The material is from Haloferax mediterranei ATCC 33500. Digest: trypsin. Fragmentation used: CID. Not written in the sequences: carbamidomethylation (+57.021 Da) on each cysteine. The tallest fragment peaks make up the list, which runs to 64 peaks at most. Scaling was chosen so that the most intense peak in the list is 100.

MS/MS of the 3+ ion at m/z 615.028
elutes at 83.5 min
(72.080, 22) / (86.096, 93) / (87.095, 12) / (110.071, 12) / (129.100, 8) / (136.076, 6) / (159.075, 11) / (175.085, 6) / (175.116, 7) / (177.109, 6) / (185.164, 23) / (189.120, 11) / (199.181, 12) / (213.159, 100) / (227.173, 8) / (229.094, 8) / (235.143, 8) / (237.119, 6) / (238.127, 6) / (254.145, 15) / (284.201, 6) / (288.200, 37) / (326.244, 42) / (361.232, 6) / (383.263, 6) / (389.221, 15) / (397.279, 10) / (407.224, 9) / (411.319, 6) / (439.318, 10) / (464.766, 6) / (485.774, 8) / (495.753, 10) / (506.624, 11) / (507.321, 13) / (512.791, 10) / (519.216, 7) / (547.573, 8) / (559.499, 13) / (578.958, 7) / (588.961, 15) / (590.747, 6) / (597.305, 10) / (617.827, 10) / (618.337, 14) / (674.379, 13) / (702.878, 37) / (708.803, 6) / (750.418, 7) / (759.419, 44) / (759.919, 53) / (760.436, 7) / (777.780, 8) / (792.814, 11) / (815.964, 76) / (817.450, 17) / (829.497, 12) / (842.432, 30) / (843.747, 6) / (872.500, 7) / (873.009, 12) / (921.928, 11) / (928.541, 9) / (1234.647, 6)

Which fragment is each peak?
72.080 [immonium V], 86.096 [immonium L/I], 136.076 [immonium Y], 175.116 [y1], 185.164 [a2], 213.159 [b2], 288.200 [y2], 326.244 [b3], 389.221 [internal-YKP], 397.279 [internal-LILG], 485.774 [y8(2+)], 617.827 [y10(2+)], 674.379 [y11(2+)], 702.878 [y12(2+)], 750.418 [y13-H2O(2+)], 759.419 [y13(2+)], 759.919 [y13(2+) 13C], 815.964 [y14(2+)], 842.432 [y7], 872.500 [y15(2+)], 873.009 [y15(2+) 13C], 1234.647 [y10]

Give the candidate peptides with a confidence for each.
VLILGLTYKPNVEDIR [99%]

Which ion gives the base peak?
The peak at m/z 213.159 is assigned to b2, which represents the first 2 residues (VL), charge 1+.